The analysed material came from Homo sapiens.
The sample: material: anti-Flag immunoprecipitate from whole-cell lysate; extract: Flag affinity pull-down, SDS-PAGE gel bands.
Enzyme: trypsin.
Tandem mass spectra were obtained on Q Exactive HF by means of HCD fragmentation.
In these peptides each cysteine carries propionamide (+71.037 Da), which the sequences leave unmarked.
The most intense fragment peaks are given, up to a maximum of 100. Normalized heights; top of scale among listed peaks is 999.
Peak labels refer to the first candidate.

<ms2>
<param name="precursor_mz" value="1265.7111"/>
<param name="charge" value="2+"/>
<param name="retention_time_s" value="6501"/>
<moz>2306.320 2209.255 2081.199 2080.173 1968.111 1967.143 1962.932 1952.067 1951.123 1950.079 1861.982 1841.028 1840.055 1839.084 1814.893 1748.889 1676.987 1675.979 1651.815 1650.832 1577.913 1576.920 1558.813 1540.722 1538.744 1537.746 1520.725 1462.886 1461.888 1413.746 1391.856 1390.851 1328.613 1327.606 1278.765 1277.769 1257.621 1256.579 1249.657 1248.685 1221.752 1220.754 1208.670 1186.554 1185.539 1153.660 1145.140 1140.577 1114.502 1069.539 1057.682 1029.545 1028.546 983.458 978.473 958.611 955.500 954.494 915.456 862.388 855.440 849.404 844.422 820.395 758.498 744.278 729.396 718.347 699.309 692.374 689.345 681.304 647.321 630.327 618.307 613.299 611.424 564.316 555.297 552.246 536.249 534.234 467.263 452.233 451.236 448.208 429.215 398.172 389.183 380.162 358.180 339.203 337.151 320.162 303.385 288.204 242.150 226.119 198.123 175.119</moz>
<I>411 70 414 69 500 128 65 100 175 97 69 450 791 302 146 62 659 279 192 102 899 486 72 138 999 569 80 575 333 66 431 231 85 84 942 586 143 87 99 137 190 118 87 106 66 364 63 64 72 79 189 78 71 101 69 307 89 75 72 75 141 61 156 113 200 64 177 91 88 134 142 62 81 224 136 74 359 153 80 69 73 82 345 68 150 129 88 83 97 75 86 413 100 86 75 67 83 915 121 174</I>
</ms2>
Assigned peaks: y1 +R 175.119; y2 +L 288.204; y5 +PLL 611.424; y6 +F 758.498; y8 +SL 958.611; y9 +V 1057.682; y10 +Y 1220.754; y11 +G 1277.769; y12 +L 1390.851; y13 +A 1461.888; y14 +D 1576.920; y15 +V 1675.979; y18 +LQY 2080.173; b2 +PQ 226.119; b4 +PQ 451.236; b5 +L 564.316; b6 +Q 692.374; b7 +Y 855.440; b8 +V 954.494; b9 +D 1069.539; b10 +A 1140.577; y17-NH3 1950.079; y21-NH3^2 1208.670; a2 198.123; int ALG 242.150; int GYV 320.162; int PQL 339.203; int QPQL 467.263; int PQLQY 630.327; int PQLQYV 729.396; b8 iso1 955.500; y13 iso1 1462.886; y14 iso1 1577.913
Assignment: PQPQLQYVDALGYVSLFPLLLR (confident, 99%)
PTMs: none
Calculated monoisotopic mass: 2529.3995 Da
Share of listed intensity explained: 41%
Cleavages seen: 16 of 21
Protein match: Mannosyl-oligosaccharide glucosidase (MOGS, Q13724)
Residues: 679-700
Observed mass: 2529.408 Da